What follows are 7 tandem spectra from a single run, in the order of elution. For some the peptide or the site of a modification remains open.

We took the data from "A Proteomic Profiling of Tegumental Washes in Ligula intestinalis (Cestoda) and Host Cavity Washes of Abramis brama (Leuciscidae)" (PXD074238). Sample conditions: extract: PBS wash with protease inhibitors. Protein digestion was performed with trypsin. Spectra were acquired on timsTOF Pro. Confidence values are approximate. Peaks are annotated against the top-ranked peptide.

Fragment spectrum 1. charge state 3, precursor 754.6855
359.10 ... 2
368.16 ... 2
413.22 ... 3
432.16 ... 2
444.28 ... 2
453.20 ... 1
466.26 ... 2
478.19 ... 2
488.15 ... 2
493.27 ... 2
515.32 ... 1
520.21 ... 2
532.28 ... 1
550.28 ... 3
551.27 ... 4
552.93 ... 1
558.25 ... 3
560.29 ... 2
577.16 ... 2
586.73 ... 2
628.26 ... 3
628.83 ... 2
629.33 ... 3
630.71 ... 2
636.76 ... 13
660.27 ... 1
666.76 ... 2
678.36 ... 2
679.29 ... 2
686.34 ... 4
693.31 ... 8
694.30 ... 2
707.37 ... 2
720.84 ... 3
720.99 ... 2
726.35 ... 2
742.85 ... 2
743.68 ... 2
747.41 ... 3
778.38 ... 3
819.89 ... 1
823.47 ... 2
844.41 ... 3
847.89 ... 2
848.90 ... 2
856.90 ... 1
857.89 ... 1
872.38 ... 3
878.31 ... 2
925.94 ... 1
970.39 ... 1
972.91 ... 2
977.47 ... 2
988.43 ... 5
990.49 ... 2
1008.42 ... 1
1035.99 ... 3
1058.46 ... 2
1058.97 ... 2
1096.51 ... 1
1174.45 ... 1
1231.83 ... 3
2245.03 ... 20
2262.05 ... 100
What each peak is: none
Proposed peptide: not identified

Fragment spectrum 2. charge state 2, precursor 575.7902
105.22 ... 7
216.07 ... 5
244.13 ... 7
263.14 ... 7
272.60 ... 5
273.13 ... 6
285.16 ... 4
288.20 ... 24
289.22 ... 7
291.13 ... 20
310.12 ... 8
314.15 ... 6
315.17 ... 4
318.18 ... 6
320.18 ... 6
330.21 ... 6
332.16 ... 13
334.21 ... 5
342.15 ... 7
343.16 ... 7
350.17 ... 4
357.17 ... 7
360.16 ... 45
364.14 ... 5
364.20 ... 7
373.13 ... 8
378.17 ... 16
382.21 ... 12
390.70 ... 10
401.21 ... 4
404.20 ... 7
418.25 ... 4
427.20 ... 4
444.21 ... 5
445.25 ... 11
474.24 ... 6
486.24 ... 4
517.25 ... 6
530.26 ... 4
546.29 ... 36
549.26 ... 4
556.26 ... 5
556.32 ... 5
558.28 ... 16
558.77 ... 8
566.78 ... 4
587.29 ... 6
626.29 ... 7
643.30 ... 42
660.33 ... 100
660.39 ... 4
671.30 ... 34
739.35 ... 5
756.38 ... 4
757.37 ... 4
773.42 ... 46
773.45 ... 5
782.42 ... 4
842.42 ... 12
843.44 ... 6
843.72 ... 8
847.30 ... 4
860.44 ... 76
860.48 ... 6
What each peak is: {"288.20": "y2 +LR", "546.29": "y4 +EE", "660.33": "y5 +N", "773.42": "y6 +L", "860.44": "y7 +S", "291.13": "b2 +(+27.99)-VY", "378.17": "b3 +S", "643.30": "y5-NH3", "756.38": "y6-NH3", "360.16": "b3-H2O", "263.14": "a2", "350.17": "a3", "566.78": "prec-H2O^2", "444.21": "int. SLNE"}
Proposed peptide: (+27.99)-VYSLNEELR (0.85)
Precursor mass error: -0.7 ppm
Cleavages seen: 5 of 8
Order taken from the database: V1-Y2, L8-R9

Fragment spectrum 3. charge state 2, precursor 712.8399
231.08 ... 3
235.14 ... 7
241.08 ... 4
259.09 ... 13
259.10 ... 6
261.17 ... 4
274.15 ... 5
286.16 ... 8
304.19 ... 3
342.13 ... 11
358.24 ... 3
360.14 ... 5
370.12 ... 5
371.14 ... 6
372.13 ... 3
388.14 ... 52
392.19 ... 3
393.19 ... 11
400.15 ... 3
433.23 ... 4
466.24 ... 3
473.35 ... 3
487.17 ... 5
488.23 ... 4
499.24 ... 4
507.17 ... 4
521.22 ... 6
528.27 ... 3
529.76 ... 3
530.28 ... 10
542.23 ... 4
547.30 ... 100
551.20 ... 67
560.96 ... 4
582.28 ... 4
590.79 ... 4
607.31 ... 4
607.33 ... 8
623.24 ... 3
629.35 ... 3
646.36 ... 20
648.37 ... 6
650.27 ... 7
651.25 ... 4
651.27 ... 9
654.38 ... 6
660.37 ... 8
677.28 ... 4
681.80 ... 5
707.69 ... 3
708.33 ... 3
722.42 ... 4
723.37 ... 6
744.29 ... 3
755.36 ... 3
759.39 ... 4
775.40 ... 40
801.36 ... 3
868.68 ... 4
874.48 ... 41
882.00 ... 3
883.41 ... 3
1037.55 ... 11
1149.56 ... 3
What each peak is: {"547.30": "y4", "646.36": "y5 +V", "775.40": "y6 +E", "874.48": "y7 +V", "1037.55": "y8 +Y", "259.09": "b2 +(+27.99)-TE", "388.14": "b3 +E", "551.20": "b4 +Y", "650.27": "b5 +V", "286.16": "y2-NH3", "433.23": "y3-NH3", "530.28": "y4-NH3", "629.35": "y5-NH3", "1149.56": "y9-NH3", "241.08": "b2-H2O", "370.12": "b3-H2O", "360.14": "a3"}
Proposed peptide: (+27.99)-TEEYVEVPFQR (0.90)
Precursor mass error: +2.3 ppm
Cleavages seen: 6 of 10
Order taken from the database: T1-E2, P8-R11

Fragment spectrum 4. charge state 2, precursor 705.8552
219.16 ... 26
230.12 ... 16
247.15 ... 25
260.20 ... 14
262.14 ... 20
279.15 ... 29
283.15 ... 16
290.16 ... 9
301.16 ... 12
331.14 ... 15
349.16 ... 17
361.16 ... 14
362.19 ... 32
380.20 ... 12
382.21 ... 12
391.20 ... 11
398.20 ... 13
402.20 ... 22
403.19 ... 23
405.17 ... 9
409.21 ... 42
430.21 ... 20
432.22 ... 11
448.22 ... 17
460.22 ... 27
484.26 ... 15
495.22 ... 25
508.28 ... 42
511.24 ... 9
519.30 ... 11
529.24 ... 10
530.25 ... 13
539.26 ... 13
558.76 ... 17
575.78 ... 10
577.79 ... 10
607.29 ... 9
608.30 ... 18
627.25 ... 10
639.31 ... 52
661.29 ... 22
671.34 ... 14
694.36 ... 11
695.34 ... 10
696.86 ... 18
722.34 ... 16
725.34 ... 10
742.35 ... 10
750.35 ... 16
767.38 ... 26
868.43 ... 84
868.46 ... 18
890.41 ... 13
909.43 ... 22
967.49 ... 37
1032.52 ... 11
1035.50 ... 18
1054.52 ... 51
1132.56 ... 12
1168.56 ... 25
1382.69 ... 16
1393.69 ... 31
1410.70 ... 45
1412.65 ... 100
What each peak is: {"260.20": "y2 +LK", "402.20": "y6^2", "1132.56": "y9 +TDL", "279.15": "b2 +(+27.99)-HL", "380.20": "b3 +T", "495.22": "b4 +D", "608.30": "b5 +L", "722.34": "b6 +N", "362.19": "b3-H2O", "890.41": "b7-H2O", "696.86": "prec-H2O^2", "1410.70": "prec"}
Proposed peptide: (+27.99)-HLTDLNWENLK (0.65)

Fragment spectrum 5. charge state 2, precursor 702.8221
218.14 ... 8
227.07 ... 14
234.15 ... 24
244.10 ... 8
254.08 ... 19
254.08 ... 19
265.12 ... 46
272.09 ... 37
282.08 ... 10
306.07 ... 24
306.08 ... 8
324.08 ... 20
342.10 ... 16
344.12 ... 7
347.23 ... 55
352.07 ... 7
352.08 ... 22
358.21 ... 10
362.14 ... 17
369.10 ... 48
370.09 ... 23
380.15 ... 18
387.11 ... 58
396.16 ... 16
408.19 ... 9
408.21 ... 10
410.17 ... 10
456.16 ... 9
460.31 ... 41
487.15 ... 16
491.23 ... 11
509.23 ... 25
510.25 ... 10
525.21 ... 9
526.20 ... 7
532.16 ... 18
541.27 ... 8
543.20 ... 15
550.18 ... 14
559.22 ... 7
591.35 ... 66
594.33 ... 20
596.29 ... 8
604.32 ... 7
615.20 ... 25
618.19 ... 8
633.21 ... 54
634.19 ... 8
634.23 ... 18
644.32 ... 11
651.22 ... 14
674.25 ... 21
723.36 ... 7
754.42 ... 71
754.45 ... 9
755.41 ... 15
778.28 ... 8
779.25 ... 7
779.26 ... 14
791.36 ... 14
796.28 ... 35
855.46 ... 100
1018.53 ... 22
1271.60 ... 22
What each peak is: {"234.15": "y2 +SK", "347.23": "y3 +L", "460.31": "y4 +I", "591.35": "y5 +M", "754.42": "y6 +Y", "855.46": "y7 +T", "1018.53": "y8 +Y", "272.09": "b2 +(+27.99)-DQ", "387.11": "b3 +D", "550.18": "b4 +Y", "651.22": "b5 +T", "254.08": "b2-H2O", "369.10": "b3-H2O", "370.09": "b3-NH3", "532.16": "b4-H2O", "633.21": "b5-H2O", "634.19": "b5-NH3", "796.28": "b6-H2O", "244.10": "a2", "265.12": "int. YT", "380.15": "int. DYT", "396.16": "int. TYM", "408.19": "int. YMI", "559.22": "int. YTYM"}
Proposed peptide: (+27.99)-DQDYTYMILSK (0.80)

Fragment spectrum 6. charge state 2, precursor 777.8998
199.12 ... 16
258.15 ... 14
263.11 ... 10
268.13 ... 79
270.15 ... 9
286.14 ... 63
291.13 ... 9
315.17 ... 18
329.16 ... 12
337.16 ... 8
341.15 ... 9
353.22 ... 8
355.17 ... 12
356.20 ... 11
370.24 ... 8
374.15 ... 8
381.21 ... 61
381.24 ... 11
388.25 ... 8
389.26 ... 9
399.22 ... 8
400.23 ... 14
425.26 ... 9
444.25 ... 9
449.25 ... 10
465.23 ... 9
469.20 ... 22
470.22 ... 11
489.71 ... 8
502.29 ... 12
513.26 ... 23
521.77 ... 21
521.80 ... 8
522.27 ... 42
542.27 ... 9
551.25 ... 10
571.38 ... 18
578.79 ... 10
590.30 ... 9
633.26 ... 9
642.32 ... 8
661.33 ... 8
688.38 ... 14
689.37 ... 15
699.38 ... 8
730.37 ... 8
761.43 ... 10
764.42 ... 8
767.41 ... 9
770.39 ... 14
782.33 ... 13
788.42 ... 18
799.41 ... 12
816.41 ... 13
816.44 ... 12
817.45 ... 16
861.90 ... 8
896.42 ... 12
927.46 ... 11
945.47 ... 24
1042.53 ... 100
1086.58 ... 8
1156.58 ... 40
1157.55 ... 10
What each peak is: {"388.25": "y3 +QLK", "502.29": "y4 +N", "688.38": "y5 +W", "816.44": "y6 +Q", "945.47": "y7 +E", "1042.53": "y8 +P", "521.77": "y8^2", "1156.58": "y9 +N", "578.79": "y9^2", "286.14": "b3 +(+27.99)-GIS", "399.22": "b4 +L", "513.26": "b5 +N", "799.41": "y6-NH3", "927.46": "y7-H2O", "268.13": "b3-H2O", "381.21": "b4-H2O", "258.15": "a3", "315.17": "int. SLN", "469.20": "int. NPEQ", "542.27": "int. WNQL"}
Proposed peptide: (+27.99)-GISLNPEQWNQLK (0.90)
Precursor mass error: +0.8 ppm
Cleavages seen: 8 of 12
Order taken from the database: G1-S3, Q11-K13

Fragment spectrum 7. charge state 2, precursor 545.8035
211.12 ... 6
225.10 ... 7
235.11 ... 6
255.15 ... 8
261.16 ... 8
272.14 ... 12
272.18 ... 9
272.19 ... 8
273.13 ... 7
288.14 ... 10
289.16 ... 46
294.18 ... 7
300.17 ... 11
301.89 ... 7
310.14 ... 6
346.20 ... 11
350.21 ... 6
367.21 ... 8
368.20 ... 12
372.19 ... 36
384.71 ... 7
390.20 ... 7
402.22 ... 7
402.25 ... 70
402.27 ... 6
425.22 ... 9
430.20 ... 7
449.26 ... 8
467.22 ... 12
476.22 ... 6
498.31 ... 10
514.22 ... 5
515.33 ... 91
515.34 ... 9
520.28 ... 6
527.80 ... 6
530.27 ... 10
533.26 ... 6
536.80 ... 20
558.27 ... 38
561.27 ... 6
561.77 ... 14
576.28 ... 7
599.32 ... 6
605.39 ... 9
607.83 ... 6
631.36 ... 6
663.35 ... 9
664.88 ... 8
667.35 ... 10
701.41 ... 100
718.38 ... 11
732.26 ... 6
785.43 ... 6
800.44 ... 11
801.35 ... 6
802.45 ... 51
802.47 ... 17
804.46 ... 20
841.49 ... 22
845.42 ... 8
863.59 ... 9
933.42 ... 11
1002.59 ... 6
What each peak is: {"289.16": "y2 +NR", "402.25": "y3 +L", "515.33": "y4 +L", "701.41": "y5 +W", "390.20": "b3 +(+27.99)-FLT", "576.28": "b4 +W", "802.45": "b6 +LL", "272.14": "y2-NH3", "498.31": "y4-NH3", "785.43": "y6-NH3", "449.26": "y7-H2O^2", "372.19": "b3-H2O", "558.27": "b4-H2O", "261.16": "a2", "536.80": "prec-H2O^2", "272.18": "int. WL-CO", "288.14": "int. TW", "300.17": "int. WL"}
Proposed peptide: (+27.99)-FLTWLLNR (0.75); else (+27.99)-FLTWILNR (0.15)
The sequence fits with Ile and with Leu.